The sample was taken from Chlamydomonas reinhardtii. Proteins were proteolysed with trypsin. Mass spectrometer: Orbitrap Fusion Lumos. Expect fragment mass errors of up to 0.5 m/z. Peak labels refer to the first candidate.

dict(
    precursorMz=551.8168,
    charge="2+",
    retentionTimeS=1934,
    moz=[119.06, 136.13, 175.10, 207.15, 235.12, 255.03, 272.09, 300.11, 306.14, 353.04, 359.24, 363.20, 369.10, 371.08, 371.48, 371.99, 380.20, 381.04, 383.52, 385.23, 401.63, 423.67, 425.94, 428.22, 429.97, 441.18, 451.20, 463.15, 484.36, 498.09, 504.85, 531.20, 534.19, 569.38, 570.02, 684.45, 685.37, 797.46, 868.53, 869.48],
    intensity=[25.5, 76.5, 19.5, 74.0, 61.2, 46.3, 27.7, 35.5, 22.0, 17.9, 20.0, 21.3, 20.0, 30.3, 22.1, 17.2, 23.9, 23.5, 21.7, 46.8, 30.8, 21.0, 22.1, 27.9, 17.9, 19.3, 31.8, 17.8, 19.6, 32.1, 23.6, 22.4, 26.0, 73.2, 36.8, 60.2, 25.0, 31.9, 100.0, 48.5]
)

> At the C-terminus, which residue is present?
That is arginine (R).

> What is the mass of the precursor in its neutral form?
Multiplying (m/z − 1.00728) by 2 gives a neutral mass of 1101.619 Da.

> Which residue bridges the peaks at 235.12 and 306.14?
The difference is 71.02, which corresponds to alanine (A), residue mass 71.04.

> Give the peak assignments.
175.10	y1
272.09	y2
385.23	y3
569.38	y5
684.45	y6
797.46	y7
868.53	y8
235.12	b2
306.14	b3
534.19	b5
207.15	a2
136.13	imm(Y)
685.37	y6+i
869.48	y8+i

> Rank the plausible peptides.
AYALDALLPR
Estimated probability: 99%

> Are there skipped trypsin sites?
No, none.